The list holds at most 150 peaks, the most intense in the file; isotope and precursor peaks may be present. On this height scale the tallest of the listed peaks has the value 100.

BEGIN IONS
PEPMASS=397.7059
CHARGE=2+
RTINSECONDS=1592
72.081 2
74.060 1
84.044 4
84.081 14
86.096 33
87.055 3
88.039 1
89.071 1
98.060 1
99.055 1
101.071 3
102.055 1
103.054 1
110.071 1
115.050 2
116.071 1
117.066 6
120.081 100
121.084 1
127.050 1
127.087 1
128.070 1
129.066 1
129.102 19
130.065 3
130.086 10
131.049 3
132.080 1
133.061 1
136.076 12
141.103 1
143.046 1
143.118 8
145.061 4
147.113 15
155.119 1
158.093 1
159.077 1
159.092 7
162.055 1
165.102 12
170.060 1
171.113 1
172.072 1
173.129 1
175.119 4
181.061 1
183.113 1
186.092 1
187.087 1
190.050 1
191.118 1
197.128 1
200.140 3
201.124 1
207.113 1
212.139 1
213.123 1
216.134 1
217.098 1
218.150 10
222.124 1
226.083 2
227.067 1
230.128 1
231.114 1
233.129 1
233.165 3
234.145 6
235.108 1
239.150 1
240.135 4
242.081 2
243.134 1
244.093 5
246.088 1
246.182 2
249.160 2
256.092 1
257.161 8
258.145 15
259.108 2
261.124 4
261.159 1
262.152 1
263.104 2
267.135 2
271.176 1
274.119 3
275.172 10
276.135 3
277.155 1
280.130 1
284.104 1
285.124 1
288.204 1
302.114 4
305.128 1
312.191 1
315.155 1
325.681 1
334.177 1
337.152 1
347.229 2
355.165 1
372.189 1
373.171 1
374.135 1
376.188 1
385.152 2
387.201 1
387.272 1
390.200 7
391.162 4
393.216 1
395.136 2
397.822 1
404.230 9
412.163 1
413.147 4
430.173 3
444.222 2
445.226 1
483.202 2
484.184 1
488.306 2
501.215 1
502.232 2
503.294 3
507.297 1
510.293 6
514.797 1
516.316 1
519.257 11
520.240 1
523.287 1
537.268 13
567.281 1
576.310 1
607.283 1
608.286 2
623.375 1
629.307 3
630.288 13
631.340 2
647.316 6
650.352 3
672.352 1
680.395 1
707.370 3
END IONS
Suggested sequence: SGLFDQK
Reliability: 99%
Error: +0.3 ppm
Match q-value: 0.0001
Species: Pisum sativum
Interpreted peaks: 84.044 (Imm-Q-NH3) | 84.081 (Imm-K-NH3) | 86.096 (Imm-L/I) | 88.039 (Imm-D) | 101.071 (Imm-Q) | 117.066 (a2+) | 120.081 (Imm-F) | 121.084 (Imm-F 13C) | 127.050 (b2-H2O+) | 129.102 (y1-H2O+) | 130.086 (y1-NH3+) | 143.118 (int GL-CO) | 145.061 (b2+) | 147.113 (y1+) | 171.113 (int GL) | 233.165 (int LF-CO) | 235.108 (int FD-CO) | 240.135 (b3-H2O+) | 244.093 (int DQ) | 257.161 (y2-H2O+) | 258.145 (b3+) | 261.159 (int LF) | 263.104 (int FD) | 275.172 (y2+) | 325.681 (y5++) | 372.189 (y3-H2O+) | 373.171 (y3-NH3+) | 376.188 (int LFD) | 387.201 (b4-H2O+) | 390.200 (y3+) | 391.162 (int FDQ) | 502.232 (b5-H2O+) | 519.257 (y4-H2O+) | 520.240 (b5+) | 537.268 (y4+) | 630.288 (b6-H2O+) | 650.352 (y5+) | 707.370 (y6+)

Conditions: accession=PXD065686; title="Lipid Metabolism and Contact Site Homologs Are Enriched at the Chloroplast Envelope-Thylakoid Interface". Sample species: Lathyrus oleraceus. Conditions of this sample: material: chloroplast membrane fraction; extract: sucrose gradient membrane fraction, in-gel tryptic digest. The peptides result from digestion with trypsin. Data acquired on Orbitrap Eclipse.